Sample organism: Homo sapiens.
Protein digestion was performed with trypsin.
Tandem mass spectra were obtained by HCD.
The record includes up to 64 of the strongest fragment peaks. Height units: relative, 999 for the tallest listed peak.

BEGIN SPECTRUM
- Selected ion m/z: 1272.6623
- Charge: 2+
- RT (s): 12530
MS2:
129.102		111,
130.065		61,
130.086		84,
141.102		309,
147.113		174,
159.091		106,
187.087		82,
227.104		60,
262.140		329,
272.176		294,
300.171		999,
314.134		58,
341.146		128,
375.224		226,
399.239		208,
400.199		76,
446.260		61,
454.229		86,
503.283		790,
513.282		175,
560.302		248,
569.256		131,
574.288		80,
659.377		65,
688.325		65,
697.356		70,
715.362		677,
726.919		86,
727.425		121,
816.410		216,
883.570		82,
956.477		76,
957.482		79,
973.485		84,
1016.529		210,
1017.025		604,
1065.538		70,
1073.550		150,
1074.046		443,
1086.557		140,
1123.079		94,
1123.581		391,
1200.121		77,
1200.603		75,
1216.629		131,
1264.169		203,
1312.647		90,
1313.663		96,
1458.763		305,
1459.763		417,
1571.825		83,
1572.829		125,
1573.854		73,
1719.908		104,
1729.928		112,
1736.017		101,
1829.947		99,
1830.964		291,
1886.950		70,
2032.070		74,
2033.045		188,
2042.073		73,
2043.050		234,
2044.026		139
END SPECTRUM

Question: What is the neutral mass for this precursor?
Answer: 2543.310 Da; that is (m/z − 1.00728) times 2.

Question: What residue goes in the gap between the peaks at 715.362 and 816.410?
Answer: Peak-to-peak difference 101.048; matches threonine (T), residue mass 101.048.

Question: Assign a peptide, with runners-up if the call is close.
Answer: LWVNPSEFLPERFLTPDGAIDK
Conf.: confident
Next best: none

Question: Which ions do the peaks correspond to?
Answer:
129.10,y1-18
130.09,y1-17
147.11,y1
159.09,imm. W
227.10,PE internal
262.14,y2
272.18,a2
300.17,b2
314.13,PSE internal
341.15,PDGA internal
375.22,y3
399.24,b3
400.20,WVN internal
446.26,y4
454.23,PDGAI internal
503.28,y5
513.28,b4
569.26,PDGAID internal
574.29,PSEFL internal
715.36,y7
816.41,y8
973.49,b8
1016.53,y18(2+)
1073.55,y19(2+)
1086.56,b9
1123.08,y20(2+)
1312.65,b11
1458.76,y13
1459.76,y13 iso1
1571.83,y14
1572.83,y14 iso1
1829.95,b15

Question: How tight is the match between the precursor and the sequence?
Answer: The m/z should be 1272.6603 in theory, so the error is +1.6 ppm.

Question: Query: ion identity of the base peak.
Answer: Peak at m/z 300.171, assigned b2: the first 2 residues (LW), charge 1+.

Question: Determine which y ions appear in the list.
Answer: y1, y2, y3, y4, y5, y7, y8, y13, y14, y18, y19 and y20.